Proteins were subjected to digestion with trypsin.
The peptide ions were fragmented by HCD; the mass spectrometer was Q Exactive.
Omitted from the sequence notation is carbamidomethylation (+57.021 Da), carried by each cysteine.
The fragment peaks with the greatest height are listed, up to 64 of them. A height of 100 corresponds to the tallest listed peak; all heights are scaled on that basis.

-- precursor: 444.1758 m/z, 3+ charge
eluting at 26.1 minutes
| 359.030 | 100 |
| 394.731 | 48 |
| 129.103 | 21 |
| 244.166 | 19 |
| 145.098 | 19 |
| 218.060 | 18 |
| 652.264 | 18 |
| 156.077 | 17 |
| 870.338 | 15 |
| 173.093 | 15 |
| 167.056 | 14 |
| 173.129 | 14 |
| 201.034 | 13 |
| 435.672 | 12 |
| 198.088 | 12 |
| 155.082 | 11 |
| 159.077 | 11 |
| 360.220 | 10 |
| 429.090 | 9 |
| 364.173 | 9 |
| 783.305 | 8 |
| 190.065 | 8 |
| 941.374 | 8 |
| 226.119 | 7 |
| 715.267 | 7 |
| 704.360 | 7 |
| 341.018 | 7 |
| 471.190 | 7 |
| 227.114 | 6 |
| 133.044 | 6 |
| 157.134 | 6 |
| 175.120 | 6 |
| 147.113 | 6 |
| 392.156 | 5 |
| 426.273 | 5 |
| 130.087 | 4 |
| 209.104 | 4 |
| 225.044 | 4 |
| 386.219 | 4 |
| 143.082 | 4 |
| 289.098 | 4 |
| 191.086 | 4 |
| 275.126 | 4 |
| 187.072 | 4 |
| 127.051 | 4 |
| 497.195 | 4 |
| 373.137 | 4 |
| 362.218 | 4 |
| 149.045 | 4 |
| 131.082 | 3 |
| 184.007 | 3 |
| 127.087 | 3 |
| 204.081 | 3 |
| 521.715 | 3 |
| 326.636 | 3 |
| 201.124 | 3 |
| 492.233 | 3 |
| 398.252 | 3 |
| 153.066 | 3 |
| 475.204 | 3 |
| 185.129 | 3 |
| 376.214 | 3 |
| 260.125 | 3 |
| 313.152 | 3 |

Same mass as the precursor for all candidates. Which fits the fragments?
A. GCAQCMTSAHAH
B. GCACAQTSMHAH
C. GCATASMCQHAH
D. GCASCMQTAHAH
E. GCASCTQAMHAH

C, namely GCATASMCQHAH.

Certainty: almost certain
Matched peaks:
133.044: imm(C(cam))
156.077: y1
190.065: a2
209.104: y2-H2O
218.060: b2
227.114: y2
260.125: internal TAS
289.098: b3
326.636: y5++
364.173: y3
392.156: y6++
435.672: y7++
471.190: y8++
475.204: y4-NH3
492.233: y4
497.195: internal CQHA
521.715: y9++
652.264: y5
783.305: y6
870.338: y7
941.374: y8